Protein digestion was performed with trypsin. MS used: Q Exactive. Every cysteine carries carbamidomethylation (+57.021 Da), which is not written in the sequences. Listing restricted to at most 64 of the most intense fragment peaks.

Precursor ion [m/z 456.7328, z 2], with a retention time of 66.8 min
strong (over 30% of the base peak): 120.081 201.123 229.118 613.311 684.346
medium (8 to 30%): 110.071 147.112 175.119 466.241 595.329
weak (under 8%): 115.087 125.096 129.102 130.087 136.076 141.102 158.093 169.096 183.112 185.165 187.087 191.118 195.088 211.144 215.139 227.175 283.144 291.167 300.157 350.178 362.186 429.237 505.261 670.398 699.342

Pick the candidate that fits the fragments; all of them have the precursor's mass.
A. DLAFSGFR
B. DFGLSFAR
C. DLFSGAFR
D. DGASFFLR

The peptide is DLAFSGFR (A). For the b and y ions, the match counts are 6 for A, 1 for B, 3 for C and 1 for D.

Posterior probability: 98%
Identified fragments: 175.119 y1, 466.241 y4, 613.311 y5, 684.346 y6, 229.118 b2, 300.157 b3, 158.093 y1-NH3, 362.186 y3-NH3, 201.123 a2, 120.081 imm(F)